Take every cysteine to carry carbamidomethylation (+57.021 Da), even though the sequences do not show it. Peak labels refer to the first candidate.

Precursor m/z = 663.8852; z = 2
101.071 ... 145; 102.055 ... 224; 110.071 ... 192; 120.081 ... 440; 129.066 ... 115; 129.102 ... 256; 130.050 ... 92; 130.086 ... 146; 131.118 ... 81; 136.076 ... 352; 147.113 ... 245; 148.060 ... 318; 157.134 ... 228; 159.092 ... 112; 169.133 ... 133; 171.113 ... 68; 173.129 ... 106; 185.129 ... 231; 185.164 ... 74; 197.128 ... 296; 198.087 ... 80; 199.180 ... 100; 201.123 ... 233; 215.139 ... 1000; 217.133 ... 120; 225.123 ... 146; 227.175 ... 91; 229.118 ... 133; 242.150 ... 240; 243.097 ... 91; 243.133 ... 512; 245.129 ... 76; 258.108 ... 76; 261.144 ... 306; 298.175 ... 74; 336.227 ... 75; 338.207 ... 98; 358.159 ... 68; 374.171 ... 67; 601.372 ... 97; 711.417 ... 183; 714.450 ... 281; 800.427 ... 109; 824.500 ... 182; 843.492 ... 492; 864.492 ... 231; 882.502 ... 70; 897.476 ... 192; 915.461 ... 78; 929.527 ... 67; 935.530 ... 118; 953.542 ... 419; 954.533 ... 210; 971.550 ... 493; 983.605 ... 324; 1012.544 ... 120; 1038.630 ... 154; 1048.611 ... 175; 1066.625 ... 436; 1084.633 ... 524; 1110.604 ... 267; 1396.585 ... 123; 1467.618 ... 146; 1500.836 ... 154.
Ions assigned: 101.07 imm. Q; 102.06 a1; 130.05 y1-H2O; 148.06 y1; 157.13 internal AL-CO; 185.13 internal AL; 199.18 internal IL-CO; 215.14 a2; 225.12 b2-H2O; 227.18 internal IL; 242.15 internal LQ; 243.13 b2; 258.11 internal QE; 261.14 y2; 338.21 b3-H2O; 601.37 y5; 714.45 y6; 843.49 y7; 864.49 b7-H2O; 882.50 b7; 935.53 b8-H2O; 953.54 b8; 954.53 y8-NH3; 971.55 y8; 1038.63 a9; 1048.61 b9-H2O; 1066.63 b9; 1084.63 y9
Hits:
1. EILQELRALIE, 0.99
Calculated mass: 1325.7555 Da; Mass error: +0.3 ppm; Bond coverage: 9 of 10; Protein match: Phosphatase, orphan 2 (phospho2, A9JRB9); Protein positions: 231-241; Measured neutral mass: 1325.756 Da; Residues whose order the peaks leave open: E1-I2

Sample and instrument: Material from Danio rerio was analysed. Sample conditions: material: larval heads. Protein cleavage by trypsin. These spectra were measured on Q Exactive. Processing: isotope clusters collapsed and converted to charge 1; other peaks left as measured.